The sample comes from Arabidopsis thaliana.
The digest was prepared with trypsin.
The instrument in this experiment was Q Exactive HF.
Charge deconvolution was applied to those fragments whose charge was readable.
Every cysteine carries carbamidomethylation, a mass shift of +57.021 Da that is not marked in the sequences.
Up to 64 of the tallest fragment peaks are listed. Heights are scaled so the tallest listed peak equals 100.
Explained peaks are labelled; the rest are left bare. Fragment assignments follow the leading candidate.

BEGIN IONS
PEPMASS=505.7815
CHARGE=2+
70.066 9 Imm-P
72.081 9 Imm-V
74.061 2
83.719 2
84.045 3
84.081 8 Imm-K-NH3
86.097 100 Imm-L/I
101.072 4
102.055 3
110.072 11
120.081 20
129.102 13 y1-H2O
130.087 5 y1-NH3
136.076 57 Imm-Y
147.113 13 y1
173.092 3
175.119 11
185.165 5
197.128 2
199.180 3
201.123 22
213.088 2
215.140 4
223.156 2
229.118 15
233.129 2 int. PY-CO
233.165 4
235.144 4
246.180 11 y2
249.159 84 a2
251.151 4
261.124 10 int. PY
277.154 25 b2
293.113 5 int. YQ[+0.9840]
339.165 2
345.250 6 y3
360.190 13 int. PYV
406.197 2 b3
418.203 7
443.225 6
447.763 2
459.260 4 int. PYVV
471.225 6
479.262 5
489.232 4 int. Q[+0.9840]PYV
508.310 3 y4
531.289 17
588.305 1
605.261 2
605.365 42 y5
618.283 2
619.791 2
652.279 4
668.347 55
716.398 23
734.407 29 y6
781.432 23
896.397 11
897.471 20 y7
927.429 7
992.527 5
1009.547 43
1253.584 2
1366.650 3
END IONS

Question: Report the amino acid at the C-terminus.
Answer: That is lysine (K).

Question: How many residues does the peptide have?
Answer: The peptide is 8 residues long.

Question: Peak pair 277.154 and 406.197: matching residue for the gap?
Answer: Observed difference: 129.043. Matching residue: glutamine (Q) with deamidation. Residue mass: 129.043.

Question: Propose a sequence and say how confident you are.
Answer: LYQ[+0.9840]PYVVK
Estimated probability: 99%
Runners-up: n/a

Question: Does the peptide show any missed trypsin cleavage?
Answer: The peptide contains none.

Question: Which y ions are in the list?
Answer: y1, y2, y3, y4, y5, y6 and y7.

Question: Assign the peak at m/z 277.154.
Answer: The peak at m/z 277.154 is b2: the first 2 residues (LY), charge 1+.

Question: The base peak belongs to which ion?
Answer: The peak at m/z 86.097 belongs to Imm-L/I, i.e. the immonium ion of leucine or isoleucine.